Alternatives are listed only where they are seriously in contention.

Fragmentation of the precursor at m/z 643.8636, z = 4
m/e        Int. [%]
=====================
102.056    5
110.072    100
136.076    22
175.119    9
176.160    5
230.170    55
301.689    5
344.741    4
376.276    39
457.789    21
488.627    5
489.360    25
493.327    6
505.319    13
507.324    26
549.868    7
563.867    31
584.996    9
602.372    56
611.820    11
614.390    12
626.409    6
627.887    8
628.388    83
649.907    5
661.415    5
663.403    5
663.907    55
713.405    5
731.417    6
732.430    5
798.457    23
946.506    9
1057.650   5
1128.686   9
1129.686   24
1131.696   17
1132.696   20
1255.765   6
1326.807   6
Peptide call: [+229.1629]-TK[+229.1629]PEVLEAHYGSAEPEK[+229.1629]
Match confidence: near certain
Theoretical neutral mass: 2571.4153 Da | Share of listed intensity explained: 73% | Bond coverage: 12 of 16 | From protein: Filamin-A-interacting protein 1 (Filip1, Q9CS72) | Organism: Mus musculus | Order not fixed by the main ion series: T1-K2, P3-E4, G11-A13
Annotated peaks: 110.072 is immonium H, 628.388 is b7++, 602.372 is y3, 663.907 is b8++, 230.170 is whole tag, 376.276 is y1, 563.867 is b6++, 507.324 is b5++, 136.076 is immonium Y, 457.789 is b4++, 505.319 is y2, 946.506 is y7, 1255.765 is b7, 731.417 is y4, 1326.807 is b8, 301.689 is y3++, 102.056 is immonium E, 732.430 is b9++, 488.627 is b9+++, 713.405 is y4-H2O, 344.741 is b2++

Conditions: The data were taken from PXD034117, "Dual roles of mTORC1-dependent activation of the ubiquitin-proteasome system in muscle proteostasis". Source species: Mus musculus. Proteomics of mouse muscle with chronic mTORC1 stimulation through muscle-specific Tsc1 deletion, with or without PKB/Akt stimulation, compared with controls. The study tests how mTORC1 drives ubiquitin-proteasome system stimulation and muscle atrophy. Sample details: material: skeletal muscle. Digestion was done with trypsin. Instrument = Q Exactive HF.